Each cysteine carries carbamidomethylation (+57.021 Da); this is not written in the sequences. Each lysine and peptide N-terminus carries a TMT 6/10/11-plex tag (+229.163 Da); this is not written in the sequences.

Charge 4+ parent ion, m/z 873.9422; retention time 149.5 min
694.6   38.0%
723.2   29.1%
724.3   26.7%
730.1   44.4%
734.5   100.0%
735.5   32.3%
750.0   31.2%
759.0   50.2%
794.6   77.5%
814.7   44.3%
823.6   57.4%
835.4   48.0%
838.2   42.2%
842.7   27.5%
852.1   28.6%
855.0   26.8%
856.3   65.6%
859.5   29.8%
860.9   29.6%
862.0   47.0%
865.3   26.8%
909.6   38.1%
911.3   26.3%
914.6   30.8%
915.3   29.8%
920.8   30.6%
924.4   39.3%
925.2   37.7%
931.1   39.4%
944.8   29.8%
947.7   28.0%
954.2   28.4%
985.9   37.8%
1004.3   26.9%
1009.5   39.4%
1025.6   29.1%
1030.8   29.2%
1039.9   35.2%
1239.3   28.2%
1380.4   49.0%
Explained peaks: 734.5 y4; 735.5 y4 isotope; 759.0 y10(2+); 794.6 b13(2+); 823.6 y11(2+); 835.4 y5; 909.6 b7; 924.4 b15(2+); 1030.8 b17-H2O(2+); 1039.9 b17(2+); 1380.4 b22(2+)
Ranking:
1. GLNPLNAYSDLAEFLETECYQTPFNK	90%
Modifications: only the fixed ones
Elemental formula: C152[13C]8H240N34[15N]2O49S
Precursor mass error: +2.1 ppm
Share of listed intensity explained: 36%
Bonds covered: 7 of 25
Protein match: Interferon-induced protein with tetratricopeptide repeats 3 (IFIT3, O14879)
Order not shown by the fragments: G1-A7, Y8-E13, F14-L15, E18-Q21, P23-K26

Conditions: The sample originates from Homo sapiens. Proteins were proteolysed with trypsin. The peptide ions were fragmented by CID; the mass spectrometer was Orbitrap Fusion. Fragment m/z values are accurate only to about 0.5.